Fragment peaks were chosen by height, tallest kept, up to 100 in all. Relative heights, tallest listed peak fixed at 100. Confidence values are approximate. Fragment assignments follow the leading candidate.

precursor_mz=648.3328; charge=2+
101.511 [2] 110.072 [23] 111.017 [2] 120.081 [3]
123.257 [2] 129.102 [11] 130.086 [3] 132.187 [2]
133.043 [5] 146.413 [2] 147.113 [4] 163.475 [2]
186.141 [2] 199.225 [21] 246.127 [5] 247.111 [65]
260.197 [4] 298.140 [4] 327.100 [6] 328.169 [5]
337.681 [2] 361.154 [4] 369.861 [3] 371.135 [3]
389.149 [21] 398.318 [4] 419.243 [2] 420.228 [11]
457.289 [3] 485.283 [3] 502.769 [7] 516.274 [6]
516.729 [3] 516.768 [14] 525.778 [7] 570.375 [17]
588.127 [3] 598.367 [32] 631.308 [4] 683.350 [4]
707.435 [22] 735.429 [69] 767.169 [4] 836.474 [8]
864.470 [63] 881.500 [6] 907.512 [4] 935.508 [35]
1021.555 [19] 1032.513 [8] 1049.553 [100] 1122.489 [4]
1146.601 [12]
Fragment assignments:
Imm-H 110.072
y2 247.111
y3 361.154
a4 457.289
b4 485.283
b9-H2O^2+ 516.274
b9-NH3^2+ 516.768
a5 570.375
b5 598.367
a6 707.435
b6 735.429
a7 836.474
b7 864.470
a8 907.512
b8 935.508
a9 1021.555
b9-NH3 1032.513
b9 1049.553
b10 1146.601
Potential peptides:
1) RVTQLHEANPM (almost certain, 99%)
Modifications: none
Elemental formula: C54H90N18O17S
Error: +4.5 ppm
Explained intensity: 74%
Cleavages seen: 7 of 10
Source protein: Pyruvate, phosphate dikinase (ppdK, A0A0B7GVS2)
Cleavage: one end was not made by the enzyme
Order not fixed by the main ion series: R1-Q4

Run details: Protein digestion was performed with trypsin. Instrument: Q Exactive.